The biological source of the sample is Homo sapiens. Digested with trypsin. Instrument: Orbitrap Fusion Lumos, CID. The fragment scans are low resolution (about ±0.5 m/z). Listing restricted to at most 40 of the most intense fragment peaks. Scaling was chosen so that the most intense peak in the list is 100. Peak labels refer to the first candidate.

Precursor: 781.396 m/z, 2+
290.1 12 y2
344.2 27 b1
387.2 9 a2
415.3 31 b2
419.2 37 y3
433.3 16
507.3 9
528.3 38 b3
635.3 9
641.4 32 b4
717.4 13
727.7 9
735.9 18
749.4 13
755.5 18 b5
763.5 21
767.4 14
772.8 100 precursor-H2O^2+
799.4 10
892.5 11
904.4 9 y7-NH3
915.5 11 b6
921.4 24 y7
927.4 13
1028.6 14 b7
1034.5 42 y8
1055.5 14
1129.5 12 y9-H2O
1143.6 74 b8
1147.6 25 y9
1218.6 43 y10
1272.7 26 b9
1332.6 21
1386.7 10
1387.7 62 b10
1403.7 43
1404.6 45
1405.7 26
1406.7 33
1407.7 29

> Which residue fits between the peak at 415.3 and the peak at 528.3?
Spacing 113.0 -> leucine or isoleucine (L/I), residue mass 113.1.

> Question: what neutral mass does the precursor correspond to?
Multiplying (m/z − 1.00728) by 2 gives a neutral mass of 1560.777 Da.

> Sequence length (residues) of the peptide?
A total of 11 residues.

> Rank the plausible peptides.
[+229.1629]-NAIINC[+57.0215]LDEDR
Match probability: 99%

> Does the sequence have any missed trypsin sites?
No, none.

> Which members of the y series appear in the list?
y2, y3, y7, y8, y9 and y10.

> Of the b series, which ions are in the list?
b1, b2, b3, b4, b5, b6, b7, b8, b9 and b10.